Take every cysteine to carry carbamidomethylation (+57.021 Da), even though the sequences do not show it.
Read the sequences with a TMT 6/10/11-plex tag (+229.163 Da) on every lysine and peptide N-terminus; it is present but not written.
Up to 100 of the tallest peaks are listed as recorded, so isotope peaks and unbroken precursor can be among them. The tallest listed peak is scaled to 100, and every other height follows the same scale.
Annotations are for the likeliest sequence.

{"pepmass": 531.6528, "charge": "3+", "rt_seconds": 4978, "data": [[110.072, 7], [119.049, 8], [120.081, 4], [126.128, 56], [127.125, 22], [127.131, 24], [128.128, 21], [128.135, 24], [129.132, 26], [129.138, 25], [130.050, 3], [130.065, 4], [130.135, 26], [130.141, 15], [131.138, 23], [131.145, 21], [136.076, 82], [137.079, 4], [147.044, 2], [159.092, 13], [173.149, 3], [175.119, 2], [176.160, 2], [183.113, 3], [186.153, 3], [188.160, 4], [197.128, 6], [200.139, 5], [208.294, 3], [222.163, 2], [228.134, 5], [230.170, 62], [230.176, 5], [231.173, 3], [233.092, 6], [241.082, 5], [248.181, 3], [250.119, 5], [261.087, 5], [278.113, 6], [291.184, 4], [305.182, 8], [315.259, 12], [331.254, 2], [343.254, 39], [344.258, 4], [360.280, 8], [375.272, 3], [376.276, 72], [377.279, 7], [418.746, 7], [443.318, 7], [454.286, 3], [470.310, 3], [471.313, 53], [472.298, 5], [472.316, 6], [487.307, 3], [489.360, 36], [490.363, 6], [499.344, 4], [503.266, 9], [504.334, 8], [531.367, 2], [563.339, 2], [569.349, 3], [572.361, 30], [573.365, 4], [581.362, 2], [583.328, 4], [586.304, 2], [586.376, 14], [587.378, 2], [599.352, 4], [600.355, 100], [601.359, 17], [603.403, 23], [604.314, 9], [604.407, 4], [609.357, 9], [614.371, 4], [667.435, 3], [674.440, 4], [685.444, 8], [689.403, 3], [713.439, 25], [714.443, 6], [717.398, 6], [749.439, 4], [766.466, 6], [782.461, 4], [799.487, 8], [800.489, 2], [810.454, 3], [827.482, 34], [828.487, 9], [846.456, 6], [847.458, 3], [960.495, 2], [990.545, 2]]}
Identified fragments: 376.276 y(1), 489.360 y(2), 603.403 y(3), 766.466 y(4), 343.254 b(1), 471.313 b(2), 600.355 b(3), 713.439 b(4), 827.482 b(5), 990.545 b(6), 586.376 y(3)-NH3, 749.439 y(4)-NH3, 454.286 b(2)-NH3, 583.328 b(3)-NH3, 810.454 b(5)-NH3, 315.259 a(1), 443.318 a(2), 572.361 a(3), 685.444 a(4), 799.487 a(5), 200.139 internal-LN-CO, 228.134 internal-LN, 250.119 internal-NY-CO, 278.113 internal-NY, 136.076 Y immonium, 230.170 cleaved tag, 126.128 reporter ion, 127.125 reporter ion, 127.131 reporter ion, 128.128 reporter ion, 128.135 reporter ion, 129.132 reporter ion, 129.138 reporter ion, 130.135 reporter ion, 130.141 reporter ion, 131.138 reporter ion, 131.145 reporter ion, 137.079 Y immonium+i, 231.173 cleaved tag+i, 344.258 b(1)+i, 377.279 y(1)+i, 472.316 b(2)+i, 490.363 y(2)+i, 573.365 a(3)+i, 587.378 y(3)-NH3+i, 601.359 b(3)+i, 604.407 y(3)+i, 714.443 b(4)+i, 800.489 a(5)+i, 828.487 b(5)+i
Leading candidate: LQELNYNLK (confident)
PTMs: only the fixed ones; Elemental formula: C67[13C]8H123N15[15N]2O20; Theoretical neutral mass: 1591.9339 Da; Precursor mass error: +1.7 ppm; Intensity explained: 82%; Protein match: Signal transducer and activator of transcription 1-alpha/beta (STAT1, P42224); Position in protein: 351-359; Order taken from the database: none

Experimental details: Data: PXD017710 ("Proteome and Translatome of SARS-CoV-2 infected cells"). Sample organism: Homo sapiens. Sample details: run type: fraction series; material: cells; fraction: 6. The protease here was trypsin. Setup: Q Exactive HF, HCD.